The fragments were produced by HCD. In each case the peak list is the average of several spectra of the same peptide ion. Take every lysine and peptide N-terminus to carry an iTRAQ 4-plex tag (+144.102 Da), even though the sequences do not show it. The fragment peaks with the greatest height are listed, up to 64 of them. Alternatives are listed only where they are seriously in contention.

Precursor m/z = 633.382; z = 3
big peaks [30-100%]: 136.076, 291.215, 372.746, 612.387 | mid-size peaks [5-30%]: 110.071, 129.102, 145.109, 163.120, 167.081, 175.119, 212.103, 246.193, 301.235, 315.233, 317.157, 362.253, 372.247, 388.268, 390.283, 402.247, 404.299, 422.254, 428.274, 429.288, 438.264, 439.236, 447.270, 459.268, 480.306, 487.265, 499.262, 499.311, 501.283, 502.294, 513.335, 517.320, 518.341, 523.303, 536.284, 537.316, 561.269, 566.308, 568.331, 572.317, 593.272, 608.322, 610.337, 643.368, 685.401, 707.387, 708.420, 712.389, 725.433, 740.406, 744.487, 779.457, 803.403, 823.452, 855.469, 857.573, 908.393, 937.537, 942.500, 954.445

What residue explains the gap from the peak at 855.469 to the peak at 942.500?
Gap 87.031: serine (S), residue mass 87.032.

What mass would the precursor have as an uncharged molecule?
The m/z less the proton mass (1.00728), all multiplied by 3, is 1897.124 Da.

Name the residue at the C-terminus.
The residue is arginine (R).

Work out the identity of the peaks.
intact tag 145.109
y1 175.119
b3++ 315.233
b4++ 372.746
b5++ 429.288
b7-H2O++ 513.335
y5 612.387
b4 744.487
y7 855.469
b5 857.573
y8 942.500

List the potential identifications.
KVIDIVSNEPNLLR
Certainty: 99%

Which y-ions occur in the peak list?
y1, y5, y7 and y8.

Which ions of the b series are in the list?
b3, b4 and b5.